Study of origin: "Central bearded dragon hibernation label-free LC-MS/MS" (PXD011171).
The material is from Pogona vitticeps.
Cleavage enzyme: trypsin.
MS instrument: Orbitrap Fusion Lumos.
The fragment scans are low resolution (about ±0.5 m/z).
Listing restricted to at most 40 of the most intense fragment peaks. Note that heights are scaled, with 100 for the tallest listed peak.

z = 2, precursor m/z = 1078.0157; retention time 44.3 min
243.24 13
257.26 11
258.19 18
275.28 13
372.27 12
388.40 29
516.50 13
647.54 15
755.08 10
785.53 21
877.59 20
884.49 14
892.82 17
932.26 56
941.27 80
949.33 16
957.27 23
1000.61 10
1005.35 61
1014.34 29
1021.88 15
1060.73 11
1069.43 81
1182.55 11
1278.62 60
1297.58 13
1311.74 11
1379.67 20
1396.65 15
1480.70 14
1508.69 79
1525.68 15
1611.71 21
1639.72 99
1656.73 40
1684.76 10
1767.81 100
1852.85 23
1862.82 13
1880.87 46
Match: IEEVDEERYDTEMKLQK
Confidence in the match: firm
PTMs: none
Formula: C91H147N23O35S
Bond coverage: 14 of 16
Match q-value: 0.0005
Protein match: Troponin I, fast skeletal muscle (TNNI2, A0ABM5F8N1)
Observed mass: 2154.017 Da
Order taken from the database: Y9-D10
Peak annotations: 243.24 b2, 257.26 y2-H2O, 258.19 y2-NH3, 275.28 y2, 372.27 b3, 388.40 y3, 516.50 y4, 647.54 y5, 755.08 b12(2+), 785.53 y12(2+), 877.59 y7, 884.49 b14(2+), 892.82 y14(2+), 941.27 b15(2+), 957.27 y15(2+), 1000.61 b8, 1005.35 b16(2+), 1021.88 y16(2+), 1069.43 precursor-H2O(2+), 1278.62 b10, 1311.74 y10, 1379.67 b11, 1480.70 a12, 1508.69 b12, 1611.71 a13, 1639.72 b13, 1684.76 y13, 1767.81 b14, 1862.82 b15-H2O, 1880.87 b15